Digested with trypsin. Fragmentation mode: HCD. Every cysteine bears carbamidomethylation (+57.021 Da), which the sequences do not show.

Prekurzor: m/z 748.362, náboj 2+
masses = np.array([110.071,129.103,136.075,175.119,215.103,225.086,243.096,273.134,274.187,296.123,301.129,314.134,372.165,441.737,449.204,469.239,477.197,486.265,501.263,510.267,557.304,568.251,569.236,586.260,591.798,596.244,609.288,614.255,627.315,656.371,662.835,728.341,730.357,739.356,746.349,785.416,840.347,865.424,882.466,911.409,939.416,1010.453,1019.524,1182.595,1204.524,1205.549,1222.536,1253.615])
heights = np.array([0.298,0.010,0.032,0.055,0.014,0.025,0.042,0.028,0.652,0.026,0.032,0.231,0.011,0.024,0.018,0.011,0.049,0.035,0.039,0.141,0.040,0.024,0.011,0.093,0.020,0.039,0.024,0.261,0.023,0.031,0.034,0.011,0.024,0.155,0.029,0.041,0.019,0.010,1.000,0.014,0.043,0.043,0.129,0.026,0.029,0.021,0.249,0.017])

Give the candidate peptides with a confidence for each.
(ac)-EAAYHPEVAPDVR (prob. 0.99)

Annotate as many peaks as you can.
H immonium	110.071
Y immonium	136.075
y1	175.119
a2	215.103
b2-H2O	225.086
b2	243.096
YH-CO internal	273.134
y2	274.187
b3-H2O	296.123
YH internal	301.129
b3	314.134
AYH internal	372.165
y8^2+	441.737
a4	449.204
y4-NH3	469.239
b4	477.197
y4	486.265
y9-H2O^2+	501.263
y9^2+	510.267
y5	557.304
a5	586.260
y10^2+	591.798
b5-H2O	596.244
PEVAPD internal	609.288
b5	614.255
y11^2+	627.315
y6	656.371
y12^2+	662.835
p-H2O^2+	739.356
y7	785.416
b7	840.347
y8	882.466
b8	939.416
b9	1010.453
y9	1019.524
y10	1182.595
b11-H2O	1204.524
b11	1222.536
y11	1253.615